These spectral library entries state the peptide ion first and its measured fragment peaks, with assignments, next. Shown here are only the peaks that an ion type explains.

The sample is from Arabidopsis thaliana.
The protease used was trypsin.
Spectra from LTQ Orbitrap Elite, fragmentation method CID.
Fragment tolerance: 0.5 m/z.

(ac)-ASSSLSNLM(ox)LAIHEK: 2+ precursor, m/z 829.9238
413.26	16	y3
526.35	46	y4
575.45	32	b6
643.03	34	y11(2+)
686.78	14	y12(2+)
710.63	25	y6
773.60	18	y14(2+)
784.53	15	b8-18
802.67	25	b8
857.81	36	y7
949.57	39	b9
970.64	17	y8
1084.97	19	y9
1133.76	32	b11
1171.94	100	y10
1285.14	14	y11
1383.92	20	b13
1513.15	26	b14
Confidence in the match: very high, 99%